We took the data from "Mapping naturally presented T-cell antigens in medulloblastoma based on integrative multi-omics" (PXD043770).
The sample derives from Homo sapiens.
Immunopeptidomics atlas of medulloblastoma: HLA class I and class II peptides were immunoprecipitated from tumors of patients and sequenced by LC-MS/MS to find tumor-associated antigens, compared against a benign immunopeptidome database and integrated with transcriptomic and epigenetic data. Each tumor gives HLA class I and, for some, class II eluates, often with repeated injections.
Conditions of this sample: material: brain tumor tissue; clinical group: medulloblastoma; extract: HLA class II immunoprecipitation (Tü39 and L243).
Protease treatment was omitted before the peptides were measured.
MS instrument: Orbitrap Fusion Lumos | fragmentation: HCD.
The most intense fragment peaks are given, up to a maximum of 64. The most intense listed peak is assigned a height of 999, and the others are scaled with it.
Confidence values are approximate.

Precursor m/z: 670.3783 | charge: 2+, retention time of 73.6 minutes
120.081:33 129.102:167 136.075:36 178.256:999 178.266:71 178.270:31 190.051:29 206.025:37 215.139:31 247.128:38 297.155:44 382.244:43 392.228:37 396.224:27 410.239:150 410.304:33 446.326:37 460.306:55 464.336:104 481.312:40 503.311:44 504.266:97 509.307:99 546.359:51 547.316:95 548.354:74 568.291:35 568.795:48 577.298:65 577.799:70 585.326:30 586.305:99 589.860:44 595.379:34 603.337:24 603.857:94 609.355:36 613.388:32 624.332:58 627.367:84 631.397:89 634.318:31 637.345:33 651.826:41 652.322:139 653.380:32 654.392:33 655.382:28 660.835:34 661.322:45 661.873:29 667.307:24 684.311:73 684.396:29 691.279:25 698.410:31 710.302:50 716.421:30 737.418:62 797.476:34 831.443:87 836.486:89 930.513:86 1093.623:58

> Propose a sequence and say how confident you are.
1. [Gln->pyro-Glu]-QGKIVDLVKELD - confident, 99%

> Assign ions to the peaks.
247.128: y2+
504.266: y4+
603.337: y5+
716.421: y6+
831.443: y7+
930.513: y8+
297.155: b3+
410.239: b4+
509.307: b5+
624.332: b6+
737.418: b7+
836.486: b8+
1093.623: b10+
547.316: b10++
603.857: b11++
585.326: y5-H2O+
586.305: y5-NH3+
698.410: y6-H2O+
392.228: b4-H2O+
382.244: a4+
481.312: a5+

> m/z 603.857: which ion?
mz=603.857; ion=b11++; description=the first 11 residues (QGKIVDLVKEL), charge 2+

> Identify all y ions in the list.
y2, y4, y5, y6, y7 and y8.

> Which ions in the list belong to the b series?
b3, b4, b5, b6, b7, b8, b10 and b11.

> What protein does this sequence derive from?
Alpha-1-antitrypsin (SERPINA1, P01009), residues 190 to 201.